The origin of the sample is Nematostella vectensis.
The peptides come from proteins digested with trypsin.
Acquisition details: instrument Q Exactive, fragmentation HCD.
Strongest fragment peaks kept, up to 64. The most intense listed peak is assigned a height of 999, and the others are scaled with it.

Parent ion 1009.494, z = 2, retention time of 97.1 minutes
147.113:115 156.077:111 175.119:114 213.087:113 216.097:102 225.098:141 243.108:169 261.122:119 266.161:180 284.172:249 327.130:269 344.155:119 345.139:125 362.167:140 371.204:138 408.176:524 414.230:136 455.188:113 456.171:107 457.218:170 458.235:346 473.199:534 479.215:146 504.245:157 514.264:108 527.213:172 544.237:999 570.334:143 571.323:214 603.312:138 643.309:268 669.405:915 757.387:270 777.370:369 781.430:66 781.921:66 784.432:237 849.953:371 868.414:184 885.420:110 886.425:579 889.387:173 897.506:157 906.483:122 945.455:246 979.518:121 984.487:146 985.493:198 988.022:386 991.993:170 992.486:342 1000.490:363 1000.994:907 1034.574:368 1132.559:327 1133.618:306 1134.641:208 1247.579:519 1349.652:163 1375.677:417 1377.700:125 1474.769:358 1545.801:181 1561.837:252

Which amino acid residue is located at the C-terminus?
Lysine, i.e. K.

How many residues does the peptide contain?
Peptide length = 18 residues.

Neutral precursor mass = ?
It comes to 2016.973 Da, via (m/z − 1.00728) × 2.

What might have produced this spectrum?
[Acetyl]-STNQAVKDFVEGEISSHK (0.99)

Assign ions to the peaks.
ion	m/z
y1	147.11
y2	284.17
y3	371.20
y4	458.24
y5	571.32
y7	757.39
y9	985.49
y11	1247.58
y12	1375.68
y13	1474.77
y14	1545.80
b3	345.14
b4	473.20
b5	544.24
b6	643.31
b8	886.43
b10	1132.56
y2-H2O	266.16
b2-H2O	213.09
b3-H2O	327.13
b4-H2O	455.19
b4-NH3	456.17
b5-NH3	527.21
b8-H2O	868.41
precursor-H2O^2	1000.49
precursor-NH3^2	1000.99
internal TN	216.10
internal SH	225.10
internal NQ	243.11
internal TNQ	344.16

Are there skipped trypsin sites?
Yes: after K7 (1 in all).